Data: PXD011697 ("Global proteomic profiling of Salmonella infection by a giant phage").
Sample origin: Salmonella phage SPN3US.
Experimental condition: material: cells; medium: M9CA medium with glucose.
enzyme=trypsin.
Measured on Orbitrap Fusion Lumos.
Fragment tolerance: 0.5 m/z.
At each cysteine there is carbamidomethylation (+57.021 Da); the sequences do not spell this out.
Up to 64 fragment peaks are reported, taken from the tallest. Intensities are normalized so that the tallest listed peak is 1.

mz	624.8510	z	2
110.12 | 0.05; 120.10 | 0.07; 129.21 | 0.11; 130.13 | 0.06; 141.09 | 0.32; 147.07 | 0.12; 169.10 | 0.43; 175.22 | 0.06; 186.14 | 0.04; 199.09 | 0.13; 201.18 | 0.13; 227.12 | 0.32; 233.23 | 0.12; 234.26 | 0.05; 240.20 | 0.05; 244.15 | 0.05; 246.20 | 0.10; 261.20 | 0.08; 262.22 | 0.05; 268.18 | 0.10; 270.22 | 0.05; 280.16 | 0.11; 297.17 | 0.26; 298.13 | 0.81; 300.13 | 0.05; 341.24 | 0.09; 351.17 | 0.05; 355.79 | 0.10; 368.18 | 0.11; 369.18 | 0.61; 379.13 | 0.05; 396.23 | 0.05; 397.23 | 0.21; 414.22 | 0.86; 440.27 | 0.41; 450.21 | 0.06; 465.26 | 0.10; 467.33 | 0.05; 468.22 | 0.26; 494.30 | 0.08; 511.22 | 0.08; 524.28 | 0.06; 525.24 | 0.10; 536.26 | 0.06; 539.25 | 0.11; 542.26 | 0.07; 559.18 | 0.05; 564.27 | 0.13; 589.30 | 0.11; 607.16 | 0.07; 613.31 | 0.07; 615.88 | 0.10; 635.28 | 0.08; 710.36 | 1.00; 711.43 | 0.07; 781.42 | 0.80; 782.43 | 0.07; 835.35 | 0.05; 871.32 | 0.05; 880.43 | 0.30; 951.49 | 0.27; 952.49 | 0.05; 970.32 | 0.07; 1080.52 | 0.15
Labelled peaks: 147.07: y1+, 246.20: y2+, 414.22: y4+, 542.26: y5+, 613.31: y6+, 710.36: y7+, 355.79: y7++, 781.42: y8+, 880.43: y9+, 951.49: y10+, 1080.52: y11+, 589.30: y12++, 169.10: b2+, 298.13: b3+, 369.18: b4+, 468.22: b5+, 539.25: b6+, 835.35: b9+, 300.13: y3-NH3+, 396.23: y4-H2O+, 397.23: y4-NH3+, 524.28: y5-H2O+, 525.24: y5-NH3+, 280.16: b3-H2O+, 351.17: b4-H2O+, 450.21: b5-H2O+, 141.09: a2+, 270.22: a3+, 341.24: a4+, 511.22: a6+, 615.88: precursor-H2O++, 711.43: y7+ isotope, 782.43: y8+ isotope, 952.49: y10+ isotope
Candidate: APEAVAPAQPAVK
Certainty: confident, 99%
Alternative assignments: none
Mods: none
Molecular formula: C56H93N15O17
Mass error: +0.0 ppm
Matched intensity: 72%
Order not fixed by the main ion series: P10-A11